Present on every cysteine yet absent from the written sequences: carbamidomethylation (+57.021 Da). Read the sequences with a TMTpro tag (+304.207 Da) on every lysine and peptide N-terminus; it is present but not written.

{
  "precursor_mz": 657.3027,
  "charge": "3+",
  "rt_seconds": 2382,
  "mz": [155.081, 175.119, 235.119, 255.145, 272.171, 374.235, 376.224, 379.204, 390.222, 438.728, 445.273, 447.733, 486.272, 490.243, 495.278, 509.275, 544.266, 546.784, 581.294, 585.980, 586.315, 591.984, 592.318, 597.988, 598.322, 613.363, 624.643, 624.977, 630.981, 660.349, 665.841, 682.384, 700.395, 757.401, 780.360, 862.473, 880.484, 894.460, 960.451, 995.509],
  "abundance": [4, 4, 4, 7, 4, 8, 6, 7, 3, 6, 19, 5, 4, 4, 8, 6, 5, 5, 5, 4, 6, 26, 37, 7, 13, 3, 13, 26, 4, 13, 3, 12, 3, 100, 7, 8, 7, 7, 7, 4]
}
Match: S(+79.97)APAS(+79.97)PTHPGLMSPR, 0.99
Formula: C72[13C]7H131N21[15N]2O29P2S
Calculated mass: 1968.8855 Da
Explained intensity: 58%
Bond coverage: 8 of 14
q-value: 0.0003
From protein: Forkhead box protein K1 (FOXK1, P85037)
Annotation:
| m/z | ion |
|---|---|
| 155.081 | internal PG |
| 175.119 | y1 |
| 235.119 | internal HP |
| 255.145 | y2-NH3 |
| 272.171 | y2 |
| 379.204 | y7^2 |
| 438.728 | y8-H2O^2 |
| 445.273 | b2-H3PO4 |
| 447.733 | y8^2 |
| 490.243 | y4 |
| 546.784 | y10^2 |
| 581.294 | y11-H3PO4^2 |
| 613.363 | b4-H3PO4 |
| 624.643 | precursor-H3PO4^3 |
| 624.977 | precursor-H3PO4^3+i |
| 660.349 | y6 |
| 757.401 | y7 |
| 780.360 | b5-H3PO4 |
| 894.460 | y8 |
| 995.509 | y9 |

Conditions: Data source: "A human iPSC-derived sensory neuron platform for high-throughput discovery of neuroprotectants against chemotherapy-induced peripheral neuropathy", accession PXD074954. In terms of species, the sample is from Homo sapiens. The sample: run type: fraction series; extract: Fe-NTA phosphopeptide enrichment; fraction: 7. Proteolysis: trypsin. Data were collected with HCD fragmentation on Orbitrap Ascend.